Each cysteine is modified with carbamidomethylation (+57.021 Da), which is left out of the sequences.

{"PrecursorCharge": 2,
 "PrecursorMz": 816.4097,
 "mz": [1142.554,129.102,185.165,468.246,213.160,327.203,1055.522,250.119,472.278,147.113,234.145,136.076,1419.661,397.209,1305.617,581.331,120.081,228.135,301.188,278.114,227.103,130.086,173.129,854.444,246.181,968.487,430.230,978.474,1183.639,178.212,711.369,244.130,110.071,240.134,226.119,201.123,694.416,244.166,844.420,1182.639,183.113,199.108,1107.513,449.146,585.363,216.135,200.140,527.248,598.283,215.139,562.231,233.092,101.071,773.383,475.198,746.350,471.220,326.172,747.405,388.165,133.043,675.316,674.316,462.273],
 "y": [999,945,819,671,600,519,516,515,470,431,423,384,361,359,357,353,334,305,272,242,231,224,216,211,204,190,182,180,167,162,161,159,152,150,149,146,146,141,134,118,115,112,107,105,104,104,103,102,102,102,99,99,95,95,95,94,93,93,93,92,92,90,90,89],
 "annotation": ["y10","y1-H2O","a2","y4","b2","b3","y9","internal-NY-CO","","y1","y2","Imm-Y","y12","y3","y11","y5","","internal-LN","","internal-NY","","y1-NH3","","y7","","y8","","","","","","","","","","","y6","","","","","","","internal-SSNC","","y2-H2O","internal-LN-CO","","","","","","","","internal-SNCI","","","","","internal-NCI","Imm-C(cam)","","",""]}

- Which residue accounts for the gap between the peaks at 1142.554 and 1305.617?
  The gap equals 163.063 and corresponds to tyrosine (Y), which has a residue mass of 163.063.

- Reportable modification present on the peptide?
  Nope.

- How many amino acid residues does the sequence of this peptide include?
  It has 14 residues.

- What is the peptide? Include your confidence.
  VLNYSSNCIIAYSK (confidence 99%)

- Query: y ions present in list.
  y1, y2, y3, y4, y5, y6, y7, y8, y9, y10, y11 and y12.

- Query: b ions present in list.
  b2 and b3.

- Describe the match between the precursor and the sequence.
  The deviation from the calculated m/z of 816.4085 is +1.4 ppm.

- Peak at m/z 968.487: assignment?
  It is y8 at m/z 968.487: the last 8 residues (NCIIAYSK), charge 1+.